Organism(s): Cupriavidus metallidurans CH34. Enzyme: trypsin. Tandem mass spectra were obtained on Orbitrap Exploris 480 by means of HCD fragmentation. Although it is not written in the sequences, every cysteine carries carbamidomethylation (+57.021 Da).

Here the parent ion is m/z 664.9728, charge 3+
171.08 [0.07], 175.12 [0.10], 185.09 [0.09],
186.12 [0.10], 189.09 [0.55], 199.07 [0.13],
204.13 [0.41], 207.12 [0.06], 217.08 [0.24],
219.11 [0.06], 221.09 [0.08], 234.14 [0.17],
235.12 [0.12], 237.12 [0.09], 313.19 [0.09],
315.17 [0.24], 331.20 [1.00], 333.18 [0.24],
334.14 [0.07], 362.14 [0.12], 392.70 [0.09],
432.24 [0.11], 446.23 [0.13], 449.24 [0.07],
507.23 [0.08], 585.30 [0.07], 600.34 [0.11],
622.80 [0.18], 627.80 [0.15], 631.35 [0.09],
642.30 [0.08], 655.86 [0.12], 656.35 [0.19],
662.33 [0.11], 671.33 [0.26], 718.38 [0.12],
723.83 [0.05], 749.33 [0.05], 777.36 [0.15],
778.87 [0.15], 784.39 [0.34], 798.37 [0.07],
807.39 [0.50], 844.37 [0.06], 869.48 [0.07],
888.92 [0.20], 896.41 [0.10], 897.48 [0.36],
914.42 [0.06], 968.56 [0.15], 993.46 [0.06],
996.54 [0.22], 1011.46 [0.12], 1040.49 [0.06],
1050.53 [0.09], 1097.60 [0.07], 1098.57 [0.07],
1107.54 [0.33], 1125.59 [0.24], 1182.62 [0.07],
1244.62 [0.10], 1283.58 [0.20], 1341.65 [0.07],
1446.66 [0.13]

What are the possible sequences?
DTYGGASPHGGGAFSGKDPSK
How sure: 99%

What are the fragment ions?
331.20 [y3] | 189.09 [a2] | 807.39 [y18++] | 1107.54 [y12] | 671.33 [y14++] | 217.08 [b2] | 888.92 [y19++] | 622.80 [y13++] | 234.14 [y2] | 778.87 [y17++] | 446.23 [y4] | 199.07 [b2-H2O] | 235.12 [internal PH] | 362.14 [b3-H2O] | 718.38 [y7] | 662.33 [y14-H2O++] | 186.12 [internal GK] | 631.35 [y6] | 1050.53 [y11] | 313.19 [y3-H2O] | 185.09 [internal SP] | 221.09 [internal YG] | 1341.65 [y14] | 798.37 [y18-H2O++] | 219.11 [internal AF] | 207.12 [internal PH-CO]